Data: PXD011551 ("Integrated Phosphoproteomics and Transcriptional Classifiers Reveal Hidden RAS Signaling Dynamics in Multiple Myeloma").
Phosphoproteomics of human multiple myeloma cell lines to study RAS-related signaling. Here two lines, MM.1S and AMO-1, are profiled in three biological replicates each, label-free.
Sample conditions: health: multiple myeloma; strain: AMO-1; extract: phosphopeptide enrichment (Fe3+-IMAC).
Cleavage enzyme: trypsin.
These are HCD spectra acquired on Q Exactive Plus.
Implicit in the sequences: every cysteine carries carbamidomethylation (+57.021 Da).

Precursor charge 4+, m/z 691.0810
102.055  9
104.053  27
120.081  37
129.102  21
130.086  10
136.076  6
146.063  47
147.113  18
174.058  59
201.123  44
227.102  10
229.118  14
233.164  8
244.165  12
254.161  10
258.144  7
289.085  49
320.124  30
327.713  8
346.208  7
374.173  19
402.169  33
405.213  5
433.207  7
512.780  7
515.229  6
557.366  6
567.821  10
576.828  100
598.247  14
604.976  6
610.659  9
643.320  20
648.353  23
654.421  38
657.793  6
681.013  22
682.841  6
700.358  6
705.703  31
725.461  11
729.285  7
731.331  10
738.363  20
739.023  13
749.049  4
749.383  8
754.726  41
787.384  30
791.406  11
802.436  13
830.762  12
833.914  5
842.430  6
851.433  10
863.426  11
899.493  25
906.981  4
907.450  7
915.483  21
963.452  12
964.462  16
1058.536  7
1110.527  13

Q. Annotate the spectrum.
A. 147.113 y1 +K | 346.208 y3 +AQ | 802.436 y8 | 899.493 y9 +P | 576.828 y11(2+) +PR | 851.433 y15(2+) | 643.320 y17(3+) +PE | 681.013 y18(3+) +L | 738.363 y20(3+) +GD | 787.384 y21(3+) +F | 863.426 y23(3+) +DL | 174.058 b1 +[+42.0106]-M | 289.085 b2 +D | 402.169 b3 +L | 129.102 y1-H2O | 130.086 y1-NH3 | 258.144 y2-NH3 | 567.821 y11-H2O(2+) | 915.483 y17-H3PO4(2+) | 146.063 a1 | 374.173 a3 | 201.123 int DL-CO | 227.102 int PE | 229.118 int DL | 254.161 int PR | 320.124 int FGD | 433.207 int DLFG | 102.055 E immonium | 104.053 M immonium | 120.081 F immonium

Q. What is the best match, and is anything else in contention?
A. [+42.0106]-MDLFGDLPEPERS[+79.9663]PRPAAGKEAQK
Confidence: secure